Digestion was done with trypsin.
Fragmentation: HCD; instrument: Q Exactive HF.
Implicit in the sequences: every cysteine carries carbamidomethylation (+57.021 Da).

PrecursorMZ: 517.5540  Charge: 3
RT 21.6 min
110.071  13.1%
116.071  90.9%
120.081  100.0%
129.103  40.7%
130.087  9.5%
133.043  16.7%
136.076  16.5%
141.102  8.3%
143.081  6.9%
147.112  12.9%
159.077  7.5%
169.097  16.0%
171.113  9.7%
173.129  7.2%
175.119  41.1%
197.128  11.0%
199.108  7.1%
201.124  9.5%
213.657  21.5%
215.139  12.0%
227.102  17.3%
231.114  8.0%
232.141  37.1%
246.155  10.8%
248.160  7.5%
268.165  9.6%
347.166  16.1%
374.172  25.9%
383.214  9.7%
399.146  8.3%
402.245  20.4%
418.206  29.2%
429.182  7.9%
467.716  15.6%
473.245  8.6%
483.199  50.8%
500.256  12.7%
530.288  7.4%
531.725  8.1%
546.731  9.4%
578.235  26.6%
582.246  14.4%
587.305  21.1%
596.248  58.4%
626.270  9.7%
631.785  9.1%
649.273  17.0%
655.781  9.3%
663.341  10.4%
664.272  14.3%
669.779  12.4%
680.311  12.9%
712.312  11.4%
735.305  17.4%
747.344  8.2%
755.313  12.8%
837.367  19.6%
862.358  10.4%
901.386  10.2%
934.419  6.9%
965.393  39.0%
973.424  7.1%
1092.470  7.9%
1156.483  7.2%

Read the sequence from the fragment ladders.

Precursor record: m/z 517.5540 | charge 3+ | neutral mass 1549.640 Da.

y-ion series, C-terminus onward, starting at 19.018 (water plus a proton):
y1 175.119: +156.101 = R
y2 232.141: +57.022 = G
y3 347.166: +115.025 = a gap consistent with D
y4 418.206: +71.040 = A
y5 578.235: +160.029 = C(+57.02)
y6 649.273: +71.038 = A
Interval from the last y ion to the full peptide (MH+): 901.37 = an unread stretch

Take a proton (1.007) as the start and read the b series from the N-terminus:
b? 399.146: +398.139 = an unread stretch
b? 626.270: +227.124 = a gap that fits A + R, or L/I + N, or Q + V (order open)
b? 755.313: +129.043 = E
b? 973.424: +218.111 = a gap that fits A + F (order open)

Given the precursor mass, the b ion at 755.313 and the y ion at 649.273 break bonds that are 147.07 apart: F

Together the steps give (398.139 Da)(227.124 Da)EFACA(115.025 Da)GR, with each open stretch written as its mass.

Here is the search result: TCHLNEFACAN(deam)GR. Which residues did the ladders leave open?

- TC(cam)H: calculated 398.137, observed 398.139
- LN: calculated 227.127, observed 227.124
- N(deam): calculated 115.027, observed 115.025
Total: 1549.640 Da calculated, 1549.640 Da from the precursor.

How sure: secure
Labelled peaks: {"imm(H)": 110.071, "imm(F)": 120.081, "imm(C(cam))": 133.043, "y1": 175.119, "y2": 232.141, "y3": 347.166, "b3": 399.146, "y4": 418.206, "y5": 578.235, "b5": 626.270, "y6": 649.273, "b6": 755.313, "b8": 973.424}